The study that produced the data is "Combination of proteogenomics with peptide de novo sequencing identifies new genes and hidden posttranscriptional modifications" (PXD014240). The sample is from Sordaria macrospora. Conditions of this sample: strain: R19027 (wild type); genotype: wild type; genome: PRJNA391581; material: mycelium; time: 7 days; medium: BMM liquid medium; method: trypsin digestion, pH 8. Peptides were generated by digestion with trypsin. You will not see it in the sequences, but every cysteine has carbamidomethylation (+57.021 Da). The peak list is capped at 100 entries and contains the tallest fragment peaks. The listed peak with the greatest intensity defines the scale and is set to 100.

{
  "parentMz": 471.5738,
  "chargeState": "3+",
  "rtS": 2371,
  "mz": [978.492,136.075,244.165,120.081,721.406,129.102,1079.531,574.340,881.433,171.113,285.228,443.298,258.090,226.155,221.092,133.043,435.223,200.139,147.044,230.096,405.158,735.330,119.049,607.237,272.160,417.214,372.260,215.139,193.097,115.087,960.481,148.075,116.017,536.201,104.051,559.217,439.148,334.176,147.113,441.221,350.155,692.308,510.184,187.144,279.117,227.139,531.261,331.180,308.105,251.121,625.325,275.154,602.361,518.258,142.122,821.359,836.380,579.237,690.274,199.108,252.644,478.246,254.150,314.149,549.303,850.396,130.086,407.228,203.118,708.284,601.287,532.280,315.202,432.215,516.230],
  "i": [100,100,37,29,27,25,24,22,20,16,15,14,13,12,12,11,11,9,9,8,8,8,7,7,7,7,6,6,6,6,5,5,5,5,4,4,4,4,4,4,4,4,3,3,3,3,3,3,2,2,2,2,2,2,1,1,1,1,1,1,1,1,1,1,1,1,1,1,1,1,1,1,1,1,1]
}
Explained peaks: 147.113 (y1 +K), 244.165 (y2 +P), 372.260 (y3 +K), 443.298 (y4 +A), 574.340 (y5 +M), 721.406 (y6 +F), 881.433 (y7 +C), 441.221 (y7^2), 978.492 (y8 +P), 1079.531 (y9 +T), 625.325 (y11^2 +GI), 221.092 (b2 +YG), 334.176 (b3 +I), 435.223 (b4 +T), 532.280 (b5 +P), 692.308 (b6 +C), 129.102 (y1-H2O), 130.086 (y1-NH3), 226.155 (y2-H2O), 227.139 (y2-NH3), 531.261 (y9-H2O^2), 417.214 (b4-H2O), 821.359 (b7-H2O), 193.097 (a2), 407.228 (a4), 171.113 (internal-GI), 187.144 (internal-IT-CO), 199.108 (internal-TP), 200.139 (internal-AK), 215.139 (internal-IT), 230.096 (internal-PC-CO), 251.121 (internal-FM-CO), 254.150 (internal-GIT-H2O), 258.090 (internal-PC), 272.160 (internal-GIT), 279.117 (internal-FM), 308.105 (internal-CF), 331.180 (internal-MAK), 350.155 (internal-FMA), 405.158 (internal-PCF), 439.148 (internal-CFM), 478.246 (internal-FMAK), 510.184 (internal-CFMA), 536.201 (internal-PCFM), 607.237 (internal-PCFMA), 735.330 (internal-PCFMAK), 104.051 (imm M), 120.081 (imm F), 133.043 (imm C(cam)), 136.075 (imm Y)
Candidate: YGITPCFMAKPK, 0.99
Mods: only the fixed ones; Formula: C65H101N15O16S2; Error: +0.3 ppm; Bond coverage: 11 of 11; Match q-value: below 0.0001; From protein: Glutamine synthetase (SMACR_05987, A0A8S8ZW67); Residues: 234-245; Observed mass: 1411.700 Da; Order not shown by the fragments: none